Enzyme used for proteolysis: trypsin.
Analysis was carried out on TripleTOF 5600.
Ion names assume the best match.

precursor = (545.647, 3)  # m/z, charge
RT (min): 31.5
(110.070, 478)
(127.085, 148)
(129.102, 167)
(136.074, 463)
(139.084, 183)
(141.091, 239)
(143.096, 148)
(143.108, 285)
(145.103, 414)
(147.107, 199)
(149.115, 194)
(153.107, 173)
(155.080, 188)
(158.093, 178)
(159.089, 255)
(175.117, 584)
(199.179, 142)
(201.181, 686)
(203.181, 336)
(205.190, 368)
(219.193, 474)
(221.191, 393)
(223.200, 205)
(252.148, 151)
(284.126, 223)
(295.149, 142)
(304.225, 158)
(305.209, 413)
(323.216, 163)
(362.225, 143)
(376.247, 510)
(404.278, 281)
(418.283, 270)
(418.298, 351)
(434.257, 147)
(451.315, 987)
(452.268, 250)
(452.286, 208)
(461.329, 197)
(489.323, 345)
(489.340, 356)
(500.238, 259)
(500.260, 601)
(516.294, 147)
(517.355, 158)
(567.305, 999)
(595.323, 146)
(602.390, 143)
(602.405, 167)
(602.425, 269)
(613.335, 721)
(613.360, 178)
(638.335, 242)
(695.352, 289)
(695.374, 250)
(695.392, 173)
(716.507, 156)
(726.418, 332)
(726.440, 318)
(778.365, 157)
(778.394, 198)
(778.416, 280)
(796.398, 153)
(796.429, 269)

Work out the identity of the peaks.
- y1 +R, 175.12
- y4 +STH, 500.26
- y5 +L, 613.34
- y6 +L, 726.42
- b1 +[+304.2054]-F, 452.29
- b2 +D, 567.31
- b3 +A, 638.34
- b4 +G, 695.37
- b5 +T, 796.43
- y1-NH3, 158.09
- y2-NH3, 295.15
- y5-H2O, 595.32
- b5-H2O, 778.39
- imm H, 110.07
- tag ion, 305.21

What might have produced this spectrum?
[+304.2054]-FDAGTLLLSTHR
Certainty: 99%